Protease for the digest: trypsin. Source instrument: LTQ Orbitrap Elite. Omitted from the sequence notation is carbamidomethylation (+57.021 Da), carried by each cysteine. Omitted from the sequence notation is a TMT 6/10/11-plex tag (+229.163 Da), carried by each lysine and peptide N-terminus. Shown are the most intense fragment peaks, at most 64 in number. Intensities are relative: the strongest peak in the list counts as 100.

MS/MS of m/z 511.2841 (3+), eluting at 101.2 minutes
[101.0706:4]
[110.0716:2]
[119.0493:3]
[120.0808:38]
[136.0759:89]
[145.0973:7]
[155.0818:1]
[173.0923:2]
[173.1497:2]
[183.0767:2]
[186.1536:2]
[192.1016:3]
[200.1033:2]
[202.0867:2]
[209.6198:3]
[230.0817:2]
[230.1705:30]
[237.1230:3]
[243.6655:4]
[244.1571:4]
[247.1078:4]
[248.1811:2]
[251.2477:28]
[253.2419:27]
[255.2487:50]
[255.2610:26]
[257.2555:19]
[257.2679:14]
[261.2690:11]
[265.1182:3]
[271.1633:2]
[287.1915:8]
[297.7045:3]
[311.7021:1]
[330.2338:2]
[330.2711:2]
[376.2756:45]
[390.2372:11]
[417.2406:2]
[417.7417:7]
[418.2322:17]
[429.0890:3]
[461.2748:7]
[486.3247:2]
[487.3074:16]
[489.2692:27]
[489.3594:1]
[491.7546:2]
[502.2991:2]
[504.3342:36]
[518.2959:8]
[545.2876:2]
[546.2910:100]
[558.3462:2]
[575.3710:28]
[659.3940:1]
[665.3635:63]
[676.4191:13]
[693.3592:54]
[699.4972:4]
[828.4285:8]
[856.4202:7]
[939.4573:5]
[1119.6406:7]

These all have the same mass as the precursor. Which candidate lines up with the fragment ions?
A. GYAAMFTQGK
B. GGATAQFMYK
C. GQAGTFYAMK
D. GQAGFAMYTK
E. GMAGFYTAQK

E = GMAGFYTAQK. Count of matched b and y ions: 2 for A, 2 for B, 2 for C, 2 for D and 10 for E.

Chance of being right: 0.99
Interpreted peaks: 101.0706 [imm(Q)], 120.0808 [imm(F)], 136.0759 [imm(Y)], 145.0973 [internal TA-28], 155.0818 [internal TA-18], 173.0923 [internal TA], 200.1033 [internal AQ], 230.1705 [whole tag], 237.1230 [internal YT-28], 244.1571 [y2-17^2], 247.1078 [internal YT-18], 265.1182 [internal YT], 287.1915 [b1], 376.2756 [y1], 390.2372 [a2], 418.2322 [b2], 461.2748 [a3], 486.3247 [y2-18], 487.3074 [y2-17], 489.2692 [b3], 504.3342 [y2], 518.2959 [a4], 546.2910 [b4], 558.3462 [y3-17], 575.3710 [y3], 659.3940 [y4-17], 665.3635 [a5], 676.4191 [y4], 693.3592 [b5], 828.4285 [a6], 856.4202 [b6], 939.4573 [b7-18]